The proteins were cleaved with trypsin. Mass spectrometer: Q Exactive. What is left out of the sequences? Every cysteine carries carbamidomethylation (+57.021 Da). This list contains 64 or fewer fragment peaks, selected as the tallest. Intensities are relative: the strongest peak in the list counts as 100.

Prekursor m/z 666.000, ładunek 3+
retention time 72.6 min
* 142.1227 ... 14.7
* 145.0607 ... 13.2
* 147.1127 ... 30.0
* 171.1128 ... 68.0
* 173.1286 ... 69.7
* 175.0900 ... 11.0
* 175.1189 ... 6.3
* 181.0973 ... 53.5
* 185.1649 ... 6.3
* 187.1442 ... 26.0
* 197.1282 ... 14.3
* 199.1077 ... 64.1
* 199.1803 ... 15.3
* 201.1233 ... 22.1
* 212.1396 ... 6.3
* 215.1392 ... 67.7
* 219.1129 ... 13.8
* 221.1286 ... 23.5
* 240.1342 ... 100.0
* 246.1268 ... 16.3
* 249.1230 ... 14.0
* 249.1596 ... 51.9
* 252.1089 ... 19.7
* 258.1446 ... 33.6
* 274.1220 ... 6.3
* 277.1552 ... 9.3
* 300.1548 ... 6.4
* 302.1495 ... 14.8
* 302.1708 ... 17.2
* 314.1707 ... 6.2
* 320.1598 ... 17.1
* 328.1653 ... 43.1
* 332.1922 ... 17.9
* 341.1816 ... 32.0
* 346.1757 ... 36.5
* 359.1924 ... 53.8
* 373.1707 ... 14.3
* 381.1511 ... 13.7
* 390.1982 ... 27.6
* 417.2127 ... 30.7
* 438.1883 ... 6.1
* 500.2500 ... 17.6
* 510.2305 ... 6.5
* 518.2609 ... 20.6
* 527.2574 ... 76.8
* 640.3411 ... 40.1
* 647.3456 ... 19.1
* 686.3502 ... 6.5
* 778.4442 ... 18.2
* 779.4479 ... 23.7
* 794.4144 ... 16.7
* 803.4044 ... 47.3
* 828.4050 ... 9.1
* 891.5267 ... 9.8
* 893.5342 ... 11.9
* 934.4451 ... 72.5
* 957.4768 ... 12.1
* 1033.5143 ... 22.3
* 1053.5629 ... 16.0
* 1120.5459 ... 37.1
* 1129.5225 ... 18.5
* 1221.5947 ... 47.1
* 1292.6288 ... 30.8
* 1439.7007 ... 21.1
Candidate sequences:
- GSITPTFATSVMYIHNEK - 0.99
Mods: none
Theoretical neutral mass: 1994.9772 Da
Backbone bonds with an ion: 14 of 17
Precursor neutral mass: 1994.978 Da
Ion assignments:
mz,ion
145.0607,b2
147.1127,y1
171.1128,int. TP-28
181.0973,int. TP-18
187.1442,int. IT-28
197.1282,int. IT-18
199.1077,int. TP
215.1392,int. IT
219.1129,int. FA
221.1286,int. TF-28
240.1342,b3-18
249.1230,int. TF
249.1596,int. YI-28
252.1089,int. HN
258.1446,b3
277.1552,int. YI
300.1548,int. TPT
302.1495,int. TFA-18
302.1708,int. SIT
320.1598,int. TFA
328.1653,int. PTF-18
341.1816,b4-18
346.1757,int. PTF
359.1924,b4
373.1707,y3-17
381.1511,int. HNE
390.1982,y3
417.2127,int. PTFA
510.2305,y4-17
518.2609,int. PTFAT
527.2574,y4
640.3411,y5
686.3502,b7-18
803.4044,y6
934.4451,y7
1033.5143,y8
1120.5459,y9
1221.5947,y10
1292.6288,y11
1439.7007,y12
Probably mixed in: SLGDYFASNLSR/2 at m/z 665.33, with y1 175.1189, b2 201.1233, y6 647.3456, y7 794.4144, y8 957.4768, y10 1129.5225